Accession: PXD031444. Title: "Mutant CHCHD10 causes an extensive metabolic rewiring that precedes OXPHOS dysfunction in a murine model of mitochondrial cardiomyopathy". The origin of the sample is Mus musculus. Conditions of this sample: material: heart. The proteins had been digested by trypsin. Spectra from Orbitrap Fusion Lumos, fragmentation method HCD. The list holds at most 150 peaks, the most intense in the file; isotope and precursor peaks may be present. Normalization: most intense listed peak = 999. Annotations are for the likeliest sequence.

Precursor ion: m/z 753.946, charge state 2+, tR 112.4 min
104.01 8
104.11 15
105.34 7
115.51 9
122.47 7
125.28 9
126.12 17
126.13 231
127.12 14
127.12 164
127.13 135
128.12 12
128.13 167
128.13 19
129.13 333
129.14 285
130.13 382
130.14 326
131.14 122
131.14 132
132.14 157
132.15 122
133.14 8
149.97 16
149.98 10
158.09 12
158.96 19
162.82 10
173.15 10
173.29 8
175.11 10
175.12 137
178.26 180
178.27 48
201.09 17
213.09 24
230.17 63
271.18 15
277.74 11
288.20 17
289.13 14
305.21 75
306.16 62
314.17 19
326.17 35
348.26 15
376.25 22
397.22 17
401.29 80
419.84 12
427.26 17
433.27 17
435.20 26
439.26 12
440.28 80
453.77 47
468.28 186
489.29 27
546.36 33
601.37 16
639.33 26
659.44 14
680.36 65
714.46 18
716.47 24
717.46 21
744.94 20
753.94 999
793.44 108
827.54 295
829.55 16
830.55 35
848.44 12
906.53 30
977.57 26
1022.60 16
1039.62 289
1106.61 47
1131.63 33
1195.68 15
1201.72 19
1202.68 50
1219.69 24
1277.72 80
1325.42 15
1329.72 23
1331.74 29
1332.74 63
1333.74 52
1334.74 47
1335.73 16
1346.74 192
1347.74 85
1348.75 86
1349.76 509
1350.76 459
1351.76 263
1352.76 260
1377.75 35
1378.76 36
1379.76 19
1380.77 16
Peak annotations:
| m/z | ion |
|---|---|
| 753.94 | p^2 |
| 130.13 | tag reporter |
| 129.13 | tag reporter |
| 130.14 | tag reporter |
| 827.54 | y7 |
| 1039.62 | y9 |
| 129.14 | tag reporter |
| 126.13 | tag reporter |
| 468.28 | b1 |
| 128.13 | tag reporter |
| 127.12 | tag reporter |
| 132.14 | tag reporter |
| 175.12 | y1 |
| 127.13 | tag reporter |
| 131.14 | tag reporter |
| 132.15 | tag reporter |
| 131.14 | tag reporter |
| 793.44 | b4 |
| 440.28 | a1 |
| 401.29 | y3 |
| 305.21 | whole tag |
| 680.36 | b3 |
| 1106.61 | b7 |
| 326.17 | PDL internal |
| 906.53 | b5 |
| 639.33 | PDLIAE internal |
| 977.57 | b6 |
| 1219.69 | b8 |
| 744.94 | p-18^2 |
| 128.13 | tag reporter |
| 314.17 | IAE internal |
| 714.46 | y6 |
| 427.26 | LIAE internal |
| 126.12 | tag reporter |
| 288.20 | y2 |
| 1022.60 | y9-17 |
| 601.37 | y5 |
| 271.18 | y2-17 |
| 127.12 | tag reporter |
| 128.12 | tag reporter |
| 158.09 | y1-17 |
| 439.26 | PDLI internal |
| 133.14 | tag reporter |
Possible sequences:
1. (tmtpro)-YPDLIAELLR	0.99
Modified residues: a TMTpro tag on the N-terminus; Chemical formula: C64[13C]7H116N14[15N]2O19; Explained intensity: 62%; Cleavages seen: 8 of 9; From protein: Dipeptidase 1 (Dpep1, P31428); Protein positions: 321-330; Organism: Mus musculus
Another precursor seems to contribute: (tmtpro)-AGLLGLLEEMR, 2+, precursor 753.44. Ions: y2 306.16, b2 433.27, y3 435.20, b3 546.36, b4 659.44, b5 716.47, b6 829.55